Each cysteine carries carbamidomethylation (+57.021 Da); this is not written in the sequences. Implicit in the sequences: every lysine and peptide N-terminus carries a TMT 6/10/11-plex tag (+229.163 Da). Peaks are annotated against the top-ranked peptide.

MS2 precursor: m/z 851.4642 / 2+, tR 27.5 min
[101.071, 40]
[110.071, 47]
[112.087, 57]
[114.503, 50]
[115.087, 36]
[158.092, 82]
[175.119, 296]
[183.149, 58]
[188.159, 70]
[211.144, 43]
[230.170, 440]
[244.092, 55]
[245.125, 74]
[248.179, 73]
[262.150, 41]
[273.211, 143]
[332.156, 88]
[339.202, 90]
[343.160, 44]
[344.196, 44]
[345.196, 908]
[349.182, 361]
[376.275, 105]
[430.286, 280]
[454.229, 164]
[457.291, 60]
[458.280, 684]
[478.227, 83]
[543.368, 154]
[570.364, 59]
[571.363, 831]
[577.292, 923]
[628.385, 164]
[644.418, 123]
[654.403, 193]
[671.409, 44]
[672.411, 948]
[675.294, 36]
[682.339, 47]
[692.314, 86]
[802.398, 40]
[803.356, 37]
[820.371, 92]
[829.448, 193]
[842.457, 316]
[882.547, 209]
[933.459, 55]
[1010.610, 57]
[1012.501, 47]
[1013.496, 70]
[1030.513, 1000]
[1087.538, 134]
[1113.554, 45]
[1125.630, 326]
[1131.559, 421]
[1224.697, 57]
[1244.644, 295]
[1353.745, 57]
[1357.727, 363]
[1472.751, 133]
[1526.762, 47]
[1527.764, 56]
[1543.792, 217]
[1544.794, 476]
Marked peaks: y1 = 175.119 | y2 = 262.150 | y3 = 349.182 | y4 = 478.227 | y5 = 577.292 | y6 = 692.314 | y7 = 820.371 | y8 = 933.459 | y9 = 1030.513 | y10 = 1131.559 | y11 = 1244.644 | y12 = 1357.727 | b1 = 345.196 | b2 = 458.280 | b3 = 571.363 | b4 = 672.411 | b6 = 882.547 | b7 = 1010.610 | b8 = 1125.630 | b9 = 1224.697 | b10 = 1353.745 | y1-NH3 = 158.092 | y2-NH3 = 245.125 | y3-NH3 = 332.156 | y6-NH3 = 675.294 | y7-NH3 = 803.356 | y9-H2O = 1012.501 | y9-NH3 = 1013.496 | y10-H2O = 1113.554 | b4-H2O = 654.403 | a2 = 430.286 | a3 = 543.368 | a4 = 644.418 | precursor-H2O^2 = 842.457 | internal PI-CO = 183.149 | internal PI = 211.144 | internal QD = 244.092 | internal PIQ = 339.202 | internal QDV = 343.160 | internal PIQD = 454.229 | internal PIQDVE = 682.339 | Imm-Q = 101.071 | Imm-R-NH3 = 112.087 | cleaved tag = 230.170
Suggested sequence: DLLTPIQDVESSR
How sure: 0.99
PTMs: only the fixed ones | Molecular formula: C70[13C]4H125N18[15N]O26 | Mass error: -0.5 ppm | Share of listed intensity explained: 83% | Backbone bonds with an ion: 12 of 12 | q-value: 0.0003 | Organism: Gallus gallus | Precursor neutral mass: 1700.914 Da | Order taken from the database: none

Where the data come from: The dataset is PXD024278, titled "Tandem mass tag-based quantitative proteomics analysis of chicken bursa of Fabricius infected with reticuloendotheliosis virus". Origin (species): Gallus gallus. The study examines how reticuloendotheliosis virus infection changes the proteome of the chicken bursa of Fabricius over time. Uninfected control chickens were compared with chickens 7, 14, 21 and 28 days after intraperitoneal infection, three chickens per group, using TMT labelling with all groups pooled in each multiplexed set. Proteins were subjected to digestion with trypsin. The mass spectrometer used was Q Exactive Plus, with HCD as the fragmentation method.